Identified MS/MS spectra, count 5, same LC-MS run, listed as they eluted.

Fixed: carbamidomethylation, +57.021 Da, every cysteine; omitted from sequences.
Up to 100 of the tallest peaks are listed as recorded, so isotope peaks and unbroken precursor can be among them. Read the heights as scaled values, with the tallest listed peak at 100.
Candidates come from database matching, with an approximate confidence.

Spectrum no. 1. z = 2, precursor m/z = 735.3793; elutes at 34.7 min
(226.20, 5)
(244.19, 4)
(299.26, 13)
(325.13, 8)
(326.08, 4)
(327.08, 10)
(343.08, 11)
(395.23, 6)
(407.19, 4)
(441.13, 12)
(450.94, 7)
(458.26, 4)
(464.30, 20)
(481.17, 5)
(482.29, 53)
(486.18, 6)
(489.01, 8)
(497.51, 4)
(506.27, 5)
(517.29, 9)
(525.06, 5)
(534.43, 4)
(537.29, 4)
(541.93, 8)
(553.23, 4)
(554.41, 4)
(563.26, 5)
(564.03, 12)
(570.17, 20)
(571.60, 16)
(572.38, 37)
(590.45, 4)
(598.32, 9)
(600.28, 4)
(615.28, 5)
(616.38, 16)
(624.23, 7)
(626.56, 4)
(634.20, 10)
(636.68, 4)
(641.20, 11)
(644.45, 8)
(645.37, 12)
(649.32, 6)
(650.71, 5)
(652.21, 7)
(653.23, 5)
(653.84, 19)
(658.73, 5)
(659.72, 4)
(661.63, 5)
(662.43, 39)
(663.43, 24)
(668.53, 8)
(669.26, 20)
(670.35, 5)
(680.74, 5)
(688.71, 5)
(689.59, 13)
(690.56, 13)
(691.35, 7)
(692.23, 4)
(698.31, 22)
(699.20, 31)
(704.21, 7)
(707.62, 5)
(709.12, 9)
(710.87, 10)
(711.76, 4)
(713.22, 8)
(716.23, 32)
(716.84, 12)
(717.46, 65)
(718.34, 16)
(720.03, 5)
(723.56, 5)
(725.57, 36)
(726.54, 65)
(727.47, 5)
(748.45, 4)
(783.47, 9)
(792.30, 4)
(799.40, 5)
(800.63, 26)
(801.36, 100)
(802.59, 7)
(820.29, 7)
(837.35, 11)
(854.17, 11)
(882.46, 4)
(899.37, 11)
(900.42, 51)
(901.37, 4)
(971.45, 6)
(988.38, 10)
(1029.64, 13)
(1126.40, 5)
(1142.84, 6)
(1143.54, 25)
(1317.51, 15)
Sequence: YYNEVGQK[+6.0201]PTMK[+6.0201] (99%)
Modifications: a heavy SILAC label on K8 and a heavy SILAC label on K12; Precursor error: +1.2 ppm; Order taken from the database: G6-Q7, P9-M11
Peak annotations:
mz,ion
299.26,a2
327.08,b2
441.13,b3
464.30,y4-H2O
482.29,y4
553.23,b4-NH3
570.17,b4
572.38,y10^2
598.32,y5-H2O
616.38,y5
641.20,a5
652.21,b5-NH3
653.84,y11^2
669.26,b5
670.35,b5 M+1
698.31,a6
709.12,b6-NH3
726.54,prec-H2O^2
783.47,y7-H2O
801.36,y7
837.35,b7-NH3
854.17,b7
882.46,y8-H2O
900.42,y8
901.37,y8 M+1
971.45,b8-NH3
988.38,b8
1029.64,y9
1143.54,y10
1317.51,b11

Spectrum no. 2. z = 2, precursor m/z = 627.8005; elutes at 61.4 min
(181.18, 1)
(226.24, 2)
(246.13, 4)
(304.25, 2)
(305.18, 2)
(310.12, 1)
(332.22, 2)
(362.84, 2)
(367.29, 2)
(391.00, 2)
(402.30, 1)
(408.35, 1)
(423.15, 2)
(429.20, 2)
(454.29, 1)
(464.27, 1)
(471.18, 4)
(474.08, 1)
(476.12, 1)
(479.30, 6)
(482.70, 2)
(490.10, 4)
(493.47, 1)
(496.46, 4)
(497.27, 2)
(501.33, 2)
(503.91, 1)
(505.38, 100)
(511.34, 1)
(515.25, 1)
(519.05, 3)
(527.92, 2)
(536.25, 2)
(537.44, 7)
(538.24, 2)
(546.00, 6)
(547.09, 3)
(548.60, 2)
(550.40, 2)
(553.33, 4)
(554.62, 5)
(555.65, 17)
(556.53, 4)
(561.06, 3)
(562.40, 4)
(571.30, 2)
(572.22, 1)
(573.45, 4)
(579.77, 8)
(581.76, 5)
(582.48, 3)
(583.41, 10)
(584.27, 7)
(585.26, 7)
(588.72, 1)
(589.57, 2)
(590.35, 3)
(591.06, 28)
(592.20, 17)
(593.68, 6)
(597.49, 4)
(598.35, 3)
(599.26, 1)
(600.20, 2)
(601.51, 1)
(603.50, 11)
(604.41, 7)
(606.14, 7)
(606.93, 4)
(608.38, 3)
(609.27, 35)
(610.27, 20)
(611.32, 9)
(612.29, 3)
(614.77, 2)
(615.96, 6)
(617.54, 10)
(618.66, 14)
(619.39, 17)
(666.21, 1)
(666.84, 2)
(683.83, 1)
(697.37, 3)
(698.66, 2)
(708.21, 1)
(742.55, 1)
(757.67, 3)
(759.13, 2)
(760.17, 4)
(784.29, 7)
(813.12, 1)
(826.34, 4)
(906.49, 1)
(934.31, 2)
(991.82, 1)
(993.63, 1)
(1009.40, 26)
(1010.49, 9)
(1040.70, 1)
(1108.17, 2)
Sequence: MNPQSAFFQGK (85%); or anything else (15%)
Modifications: none; Precursor error: +0.1 ppm; Order taken from the database: M1-N2, P3-Q4, A6-F7, Q9-K11
Peak annotations:
mz,ion
246.13,b2
332.22,y3
471.18,b4
479.30,y4
505.38,y9^2
609.27,y5-NH3
618.66,prec-H2O^2
697.37,y6
759.13,b7-NH3
784.29,y7
1009.40,y9
1010.49,y9 M+1

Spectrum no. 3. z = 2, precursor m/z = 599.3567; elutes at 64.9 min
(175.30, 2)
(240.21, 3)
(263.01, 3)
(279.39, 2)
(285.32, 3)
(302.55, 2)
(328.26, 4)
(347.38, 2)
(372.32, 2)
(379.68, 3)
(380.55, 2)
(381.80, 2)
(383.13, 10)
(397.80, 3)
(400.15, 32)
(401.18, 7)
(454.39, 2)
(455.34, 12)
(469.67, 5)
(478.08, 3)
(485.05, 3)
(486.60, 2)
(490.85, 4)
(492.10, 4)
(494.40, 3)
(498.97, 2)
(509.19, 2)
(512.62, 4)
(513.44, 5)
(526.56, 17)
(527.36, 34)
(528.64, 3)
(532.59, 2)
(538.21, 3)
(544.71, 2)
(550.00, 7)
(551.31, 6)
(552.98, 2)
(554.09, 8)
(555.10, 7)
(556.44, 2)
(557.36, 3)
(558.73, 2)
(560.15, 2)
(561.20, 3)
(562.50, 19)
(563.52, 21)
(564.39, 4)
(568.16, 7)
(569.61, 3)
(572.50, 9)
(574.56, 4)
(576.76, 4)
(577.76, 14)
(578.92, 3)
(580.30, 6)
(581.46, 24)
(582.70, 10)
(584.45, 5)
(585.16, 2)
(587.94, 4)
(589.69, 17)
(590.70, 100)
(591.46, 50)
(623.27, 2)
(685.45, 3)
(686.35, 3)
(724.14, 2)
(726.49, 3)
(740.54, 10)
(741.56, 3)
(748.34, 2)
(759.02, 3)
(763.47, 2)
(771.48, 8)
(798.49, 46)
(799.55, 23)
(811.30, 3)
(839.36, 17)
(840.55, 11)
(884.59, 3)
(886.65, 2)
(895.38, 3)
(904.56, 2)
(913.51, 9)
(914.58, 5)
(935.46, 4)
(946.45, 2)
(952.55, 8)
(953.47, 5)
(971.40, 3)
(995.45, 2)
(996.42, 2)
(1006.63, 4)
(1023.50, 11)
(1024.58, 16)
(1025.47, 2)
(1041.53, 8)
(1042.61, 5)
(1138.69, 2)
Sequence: RQDLLNVLAR (90%)
Modifications: none; Precursor error: -0.1 ppm; Order taken from the database: none
Peak annotations:
mz,ion
383.13,b3-NH3
400.15,b3
401.18,b3 M+1
572.50,y5
590.70,prec-H2O^2
685.45,y6
740.54,b6
741.56,b6 M+1
798.49,y7
799.55,y7 M+1
839.36,b7
840.55,b7 M+1
913.51,y8
914.58,y8 M+1
935.46,b8-NH3
952.55,b8
953.47,b8 M+1
1006.63,b9-NH3
1023.50,b9
1024.58,y9-NH3
1025.47,y9-NH3 M+1
1041.53,y9
1042.61,y9 M+1

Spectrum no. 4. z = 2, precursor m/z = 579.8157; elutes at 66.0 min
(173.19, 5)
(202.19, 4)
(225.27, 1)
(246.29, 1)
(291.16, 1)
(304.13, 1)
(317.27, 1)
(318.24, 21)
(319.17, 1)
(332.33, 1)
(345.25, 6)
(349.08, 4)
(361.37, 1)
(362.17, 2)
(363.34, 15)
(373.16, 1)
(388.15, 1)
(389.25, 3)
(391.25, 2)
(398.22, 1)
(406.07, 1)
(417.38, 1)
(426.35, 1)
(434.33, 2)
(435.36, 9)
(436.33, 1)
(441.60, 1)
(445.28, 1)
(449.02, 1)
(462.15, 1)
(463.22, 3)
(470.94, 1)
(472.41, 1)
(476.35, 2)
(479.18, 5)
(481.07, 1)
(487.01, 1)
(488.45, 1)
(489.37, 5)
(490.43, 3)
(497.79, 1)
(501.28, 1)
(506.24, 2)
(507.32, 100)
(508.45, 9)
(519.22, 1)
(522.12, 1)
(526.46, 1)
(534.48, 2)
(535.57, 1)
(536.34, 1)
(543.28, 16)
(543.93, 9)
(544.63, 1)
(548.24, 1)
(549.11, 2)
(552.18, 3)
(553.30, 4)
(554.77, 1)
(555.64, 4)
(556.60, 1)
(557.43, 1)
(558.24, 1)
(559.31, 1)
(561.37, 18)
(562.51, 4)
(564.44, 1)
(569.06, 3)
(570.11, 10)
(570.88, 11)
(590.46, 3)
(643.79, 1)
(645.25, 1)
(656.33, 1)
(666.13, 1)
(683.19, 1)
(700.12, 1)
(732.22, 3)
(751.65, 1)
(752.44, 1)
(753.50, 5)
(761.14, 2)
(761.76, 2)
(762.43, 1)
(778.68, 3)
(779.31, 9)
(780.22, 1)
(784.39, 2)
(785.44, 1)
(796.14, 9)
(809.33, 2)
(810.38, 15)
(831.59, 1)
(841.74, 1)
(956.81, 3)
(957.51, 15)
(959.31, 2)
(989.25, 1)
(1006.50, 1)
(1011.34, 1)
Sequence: SNFGYNIPLK[+6.0201] (99%)
Modifications: a heavy SILAC label on K10; Precursor error: -0.7 ppm; Order taken from the database: S1-N2, N6-I7, P8-K10
Peak annotations:
mz,ion
202.19,b2
345.25,y3-H2O
349.08,b3
363.34,y3
389.25,b4-NH3
479.18,y8^2
552.18,b5-NH3
569.06,b5
570.88,prec-H2O^2
590.46,y5
753.50,y6
779.31,b7-NH3
780.22,b7-NH3 M+1
796.14,b7
810.38,y7
957.51,y8

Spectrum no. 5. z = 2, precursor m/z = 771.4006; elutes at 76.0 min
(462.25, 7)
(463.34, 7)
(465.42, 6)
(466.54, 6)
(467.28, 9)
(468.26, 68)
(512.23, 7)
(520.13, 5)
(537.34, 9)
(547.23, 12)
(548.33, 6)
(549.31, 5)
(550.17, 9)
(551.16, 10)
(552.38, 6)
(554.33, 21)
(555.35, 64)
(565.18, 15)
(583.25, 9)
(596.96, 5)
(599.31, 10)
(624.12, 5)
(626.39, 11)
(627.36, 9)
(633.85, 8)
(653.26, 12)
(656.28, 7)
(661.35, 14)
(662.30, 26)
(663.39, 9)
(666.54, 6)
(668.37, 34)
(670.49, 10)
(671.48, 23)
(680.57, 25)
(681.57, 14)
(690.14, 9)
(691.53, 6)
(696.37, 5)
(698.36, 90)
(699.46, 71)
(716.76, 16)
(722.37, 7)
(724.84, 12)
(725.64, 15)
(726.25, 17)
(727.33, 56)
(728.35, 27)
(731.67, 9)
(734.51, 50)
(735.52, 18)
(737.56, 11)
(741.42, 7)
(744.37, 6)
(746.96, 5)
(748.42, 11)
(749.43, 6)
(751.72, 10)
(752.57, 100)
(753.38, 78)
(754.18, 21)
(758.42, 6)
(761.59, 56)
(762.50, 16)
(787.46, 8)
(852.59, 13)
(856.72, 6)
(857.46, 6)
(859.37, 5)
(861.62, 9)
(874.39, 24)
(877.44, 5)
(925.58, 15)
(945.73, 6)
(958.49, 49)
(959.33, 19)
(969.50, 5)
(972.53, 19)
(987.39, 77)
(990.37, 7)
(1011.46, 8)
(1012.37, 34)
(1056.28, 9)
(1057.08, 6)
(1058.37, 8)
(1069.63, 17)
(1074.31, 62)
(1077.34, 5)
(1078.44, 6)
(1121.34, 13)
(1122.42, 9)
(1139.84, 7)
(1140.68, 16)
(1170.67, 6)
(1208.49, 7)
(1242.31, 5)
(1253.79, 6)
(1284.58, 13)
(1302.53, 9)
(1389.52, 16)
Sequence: GCALQCAILSPAFK[+6.0201] (99%)
Modifications: a heavy SILAC label on K14; Precursor error: +1.9 ppm; Order taken from the database: G1-A3, A7-I8, P11-F13
Peak annotations:
mz,ion
468.26,y4
512.23,b5-H2O
537.34,y5-H2O
555.35,y5
662.30,a6
668.37,y6
690.14,b6
744.37,b7-NH3
852.59,y8
857.46,b8-NH3
874.39,b8
969.50,b9-H2O
987.39,b9
1012.37,y9
1074.31,b10
1140.68,y10
1253.79,y11
1389.52,b13

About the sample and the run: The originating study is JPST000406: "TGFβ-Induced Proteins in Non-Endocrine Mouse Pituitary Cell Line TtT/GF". The biological material was derived from Mus musculus. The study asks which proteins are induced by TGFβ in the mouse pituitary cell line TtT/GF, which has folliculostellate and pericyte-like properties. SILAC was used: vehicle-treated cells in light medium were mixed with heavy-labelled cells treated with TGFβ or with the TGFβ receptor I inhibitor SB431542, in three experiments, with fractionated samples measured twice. The sample: strain: TtT/GF; material: cultured cells; silac mix: vehicle (light) and TGFβ (heavy); fraction: fraction 20. The protein sample was treated with trypsin for digestion. Which instrument? LTQ Orbitrap. Fragment m/z values are accurate only to about 0.5.